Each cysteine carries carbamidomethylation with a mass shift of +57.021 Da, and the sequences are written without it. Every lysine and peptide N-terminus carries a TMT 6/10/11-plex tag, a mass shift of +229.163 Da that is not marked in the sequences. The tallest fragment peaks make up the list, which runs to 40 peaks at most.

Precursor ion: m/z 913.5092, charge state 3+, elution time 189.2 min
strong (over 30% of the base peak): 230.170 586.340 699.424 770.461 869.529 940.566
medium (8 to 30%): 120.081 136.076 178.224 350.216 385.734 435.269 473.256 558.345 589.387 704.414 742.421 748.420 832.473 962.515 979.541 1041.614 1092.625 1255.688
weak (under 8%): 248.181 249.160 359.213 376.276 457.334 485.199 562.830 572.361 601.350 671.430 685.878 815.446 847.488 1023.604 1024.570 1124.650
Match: ENIIAVATTNNLYIFQDKVN (prob. 99%)
Mods: only the fixed ones | Theoretical neutral mass: 2737.5056 Da | Share of listed intensity explained: 81% | Bond coverage: 14 of 19 | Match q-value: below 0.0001 | Protein match: Serine/threonine-protein phosphatase 2A 55 kDa regulatory subunit B alpha isoform (Ppp2r2a, Q6P1F6) | Location: 428-447 | Measured neutral mass: 2737.506 Da | Order not fixed by the main ion series: T9-L12, K18-N20
Labelled peaks:
- 770.461: b5
- 869.529: b6
- 699.424: b4
- 230.170: intact tag
- 586.340: b3
- 940.566: b7
- 979.541: y6
- 589.387: y3
- 473.256: b2
- 704.414: y4
- 558.345: a3
- 1092.625: y7
- 1255.688: y8
- 832.473: y5
- 748.420: FQDK internal
- 1041.614: b8
- 120.081: imm F
- 962.515: y6-NH3
- 136.076: imm Y
- 572.361: y3-NH3
- 1023.604: b8-H2O
- 601.350: QDK internal
- 815.446: y5-NH3
- 359.213: b1
- 671.430: a4
- 1124.650: b9-H2O
- 457.334: KV internal

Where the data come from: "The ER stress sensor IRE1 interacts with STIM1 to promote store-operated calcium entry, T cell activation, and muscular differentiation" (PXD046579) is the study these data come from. The specimen is from Mus musculus. Phosphoproteomic comparison of IRE1 knockout mouse embryonic fibroblasts with knockout cells re-expressing HA-tagged IRE1, grown in 25 mM glucose medium. Biological replicates of both genotypes were TMT-labelled, pooled and analysed in a single multiplexed run after phosphopeptide enrichment. The sample: strain: mouse embryonic fibroblasts; material: cells; medium: 25 mM glucose medium; extract: Fe-NTA phosphopeptide enrichment; mixed genotypes: IRE1 knockout and IRE1 knockout with IRE1-HA re-expression. The protein sample was treated with trypsin for digestion. The instrument in this experiment was Orbitrap Fusion Lumos; ions were fragmented by HCD.